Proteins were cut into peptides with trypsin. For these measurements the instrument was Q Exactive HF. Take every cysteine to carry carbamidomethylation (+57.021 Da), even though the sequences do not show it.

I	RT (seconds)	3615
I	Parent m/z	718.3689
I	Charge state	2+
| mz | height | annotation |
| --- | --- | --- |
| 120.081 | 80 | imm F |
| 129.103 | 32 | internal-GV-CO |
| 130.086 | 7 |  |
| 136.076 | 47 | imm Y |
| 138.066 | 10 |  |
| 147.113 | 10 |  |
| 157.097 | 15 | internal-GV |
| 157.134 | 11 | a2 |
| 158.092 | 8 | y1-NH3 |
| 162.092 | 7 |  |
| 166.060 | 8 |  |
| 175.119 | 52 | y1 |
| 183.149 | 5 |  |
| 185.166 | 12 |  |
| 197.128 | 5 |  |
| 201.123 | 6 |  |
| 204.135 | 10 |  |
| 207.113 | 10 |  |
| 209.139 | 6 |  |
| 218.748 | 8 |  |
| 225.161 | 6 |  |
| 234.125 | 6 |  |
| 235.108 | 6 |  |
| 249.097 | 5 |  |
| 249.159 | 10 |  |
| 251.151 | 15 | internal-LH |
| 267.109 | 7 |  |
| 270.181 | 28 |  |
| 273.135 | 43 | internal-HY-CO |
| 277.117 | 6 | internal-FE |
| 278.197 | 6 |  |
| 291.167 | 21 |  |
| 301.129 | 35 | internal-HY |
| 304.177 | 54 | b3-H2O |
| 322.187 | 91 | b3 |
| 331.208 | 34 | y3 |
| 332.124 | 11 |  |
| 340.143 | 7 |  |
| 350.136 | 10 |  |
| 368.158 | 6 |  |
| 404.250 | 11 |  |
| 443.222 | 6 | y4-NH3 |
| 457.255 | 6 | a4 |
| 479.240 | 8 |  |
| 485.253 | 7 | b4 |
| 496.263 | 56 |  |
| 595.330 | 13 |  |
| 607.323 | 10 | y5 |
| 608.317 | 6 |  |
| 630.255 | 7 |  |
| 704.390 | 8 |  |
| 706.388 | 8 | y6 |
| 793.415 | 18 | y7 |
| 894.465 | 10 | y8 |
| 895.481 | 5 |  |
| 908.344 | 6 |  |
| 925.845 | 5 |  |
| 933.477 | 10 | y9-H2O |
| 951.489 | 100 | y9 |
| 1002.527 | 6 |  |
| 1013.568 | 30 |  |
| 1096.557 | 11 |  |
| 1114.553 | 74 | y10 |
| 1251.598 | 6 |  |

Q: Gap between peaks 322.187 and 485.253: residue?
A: Here the gap is 163.066, a match for tyrosine (Y) with its residue mass of 163.063.

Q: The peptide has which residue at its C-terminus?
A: Arginine [R].

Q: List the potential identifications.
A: ALHYGTSVFEGVR
Estimated confidence: very high

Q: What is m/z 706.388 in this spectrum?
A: Assignment for m/z 706.388: y6, i.e. the last 6 residues (VFEGVR), charge 1+.

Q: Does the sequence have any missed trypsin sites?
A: Missed cleavages: none.

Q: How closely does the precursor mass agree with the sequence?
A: With a calculated m/z of 718.3701, the error comes to -1.6 ppm.